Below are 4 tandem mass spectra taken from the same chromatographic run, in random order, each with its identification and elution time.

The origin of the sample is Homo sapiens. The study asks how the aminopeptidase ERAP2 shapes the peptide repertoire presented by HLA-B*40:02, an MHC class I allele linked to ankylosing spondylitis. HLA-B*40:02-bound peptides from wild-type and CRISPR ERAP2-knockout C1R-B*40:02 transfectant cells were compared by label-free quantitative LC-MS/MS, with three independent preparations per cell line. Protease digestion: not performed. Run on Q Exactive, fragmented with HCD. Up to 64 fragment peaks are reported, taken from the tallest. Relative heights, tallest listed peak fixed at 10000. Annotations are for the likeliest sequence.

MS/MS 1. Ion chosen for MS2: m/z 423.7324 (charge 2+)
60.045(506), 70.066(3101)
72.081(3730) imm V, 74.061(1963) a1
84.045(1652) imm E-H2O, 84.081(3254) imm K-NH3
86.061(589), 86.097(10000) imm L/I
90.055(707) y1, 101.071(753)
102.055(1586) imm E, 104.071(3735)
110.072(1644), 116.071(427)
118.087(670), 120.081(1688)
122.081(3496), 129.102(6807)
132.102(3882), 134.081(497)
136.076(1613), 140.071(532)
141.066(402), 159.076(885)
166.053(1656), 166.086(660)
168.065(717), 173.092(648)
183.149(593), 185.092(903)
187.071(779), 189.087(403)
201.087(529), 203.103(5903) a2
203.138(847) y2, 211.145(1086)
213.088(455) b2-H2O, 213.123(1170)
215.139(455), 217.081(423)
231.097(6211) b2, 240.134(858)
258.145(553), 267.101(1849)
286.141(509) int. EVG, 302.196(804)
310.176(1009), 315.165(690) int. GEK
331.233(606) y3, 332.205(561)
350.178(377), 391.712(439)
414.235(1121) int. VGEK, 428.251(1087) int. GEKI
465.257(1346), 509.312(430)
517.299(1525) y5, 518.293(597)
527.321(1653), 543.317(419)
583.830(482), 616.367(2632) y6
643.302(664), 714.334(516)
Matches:
* TEVGEKIA (confidence 95%)
Retention time: 30.4 min

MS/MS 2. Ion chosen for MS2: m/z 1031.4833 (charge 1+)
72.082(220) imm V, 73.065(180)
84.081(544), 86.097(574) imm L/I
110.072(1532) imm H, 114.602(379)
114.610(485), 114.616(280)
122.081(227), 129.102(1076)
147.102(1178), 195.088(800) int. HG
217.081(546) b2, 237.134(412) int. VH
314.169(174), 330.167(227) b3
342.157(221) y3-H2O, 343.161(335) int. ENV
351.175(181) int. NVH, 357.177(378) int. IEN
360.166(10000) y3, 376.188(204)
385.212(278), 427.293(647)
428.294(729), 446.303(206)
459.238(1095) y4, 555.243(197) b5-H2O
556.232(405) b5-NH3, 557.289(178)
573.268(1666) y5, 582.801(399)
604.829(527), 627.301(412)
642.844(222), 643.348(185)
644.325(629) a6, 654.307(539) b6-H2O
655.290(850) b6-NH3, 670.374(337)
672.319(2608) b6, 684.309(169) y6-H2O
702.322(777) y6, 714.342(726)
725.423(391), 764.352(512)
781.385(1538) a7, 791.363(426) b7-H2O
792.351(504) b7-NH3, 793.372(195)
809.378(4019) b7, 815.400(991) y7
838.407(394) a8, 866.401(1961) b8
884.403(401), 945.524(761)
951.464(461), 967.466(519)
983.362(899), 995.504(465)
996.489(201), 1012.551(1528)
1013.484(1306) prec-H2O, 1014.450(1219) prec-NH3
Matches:
* SEIENVHGF (confidence 99%)
Retention time: 55.5 min

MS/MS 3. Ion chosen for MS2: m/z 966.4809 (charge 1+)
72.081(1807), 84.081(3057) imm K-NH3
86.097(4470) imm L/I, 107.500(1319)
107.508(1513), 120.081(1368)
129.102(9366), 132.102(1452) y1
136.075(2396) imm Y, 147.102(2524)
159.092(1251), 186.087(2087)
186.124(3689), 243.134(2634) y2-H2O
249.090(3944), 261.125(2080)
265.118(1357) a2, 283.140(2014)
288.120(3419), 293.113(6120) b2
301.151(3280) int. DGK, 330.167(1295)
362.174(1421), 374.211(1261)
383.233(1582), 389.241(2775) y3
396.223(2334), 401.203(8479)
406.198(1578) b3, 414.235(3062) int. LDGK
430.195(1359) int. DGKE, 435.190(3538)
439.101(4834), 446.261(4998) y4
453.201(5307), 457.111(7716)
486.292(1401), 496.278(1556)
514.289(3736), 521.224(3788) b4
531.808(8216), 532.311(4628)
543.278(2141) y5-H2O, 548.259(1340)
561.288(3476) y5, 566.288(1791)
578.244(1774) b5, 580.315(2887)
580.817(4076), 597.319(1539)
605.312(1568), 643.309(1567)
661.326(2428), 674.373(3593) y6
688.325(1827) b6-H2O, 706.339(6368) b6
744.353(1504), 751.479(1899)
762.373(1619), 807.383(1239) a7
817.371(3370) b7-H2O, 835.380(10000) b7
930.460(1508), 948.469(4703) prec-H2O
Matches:
* YELDGKEL (confidence 99%)
Retention time: 61.4 min

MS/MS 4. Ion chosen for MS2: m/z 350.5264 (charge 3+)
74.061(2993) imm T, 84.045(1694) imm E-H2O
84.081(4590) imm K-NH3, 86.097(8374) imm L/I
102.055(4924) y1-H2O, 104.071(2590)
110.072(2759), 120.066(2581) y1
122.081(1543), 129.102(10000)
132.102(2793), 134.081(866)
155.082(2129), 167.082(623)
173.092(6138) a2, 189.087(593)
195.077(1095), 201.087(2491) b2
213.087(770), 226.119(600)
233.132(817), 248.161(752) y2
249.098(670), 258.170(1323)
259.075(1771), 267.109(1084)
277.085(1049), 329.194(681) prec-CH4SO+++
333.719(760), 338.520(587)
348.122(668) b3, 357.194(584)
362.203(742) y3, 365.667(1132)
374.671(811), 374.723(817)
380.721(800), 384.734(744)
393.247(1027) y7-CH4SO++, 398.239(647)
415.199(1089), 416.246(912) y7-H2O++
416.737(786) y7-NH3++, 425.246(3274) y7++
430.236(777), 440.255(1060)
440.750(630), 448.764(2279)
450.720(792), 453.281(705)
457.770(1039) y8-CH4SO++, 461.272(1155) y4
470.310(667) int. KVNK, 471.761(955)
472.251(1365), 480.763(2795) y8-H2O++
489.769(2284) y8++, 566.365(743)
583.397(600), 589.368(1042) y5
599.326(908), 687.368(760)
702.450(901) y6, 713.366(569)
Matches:
* AEM[+15.9949]LKVNKT (confidence 99%)
Retention time: 21.9 min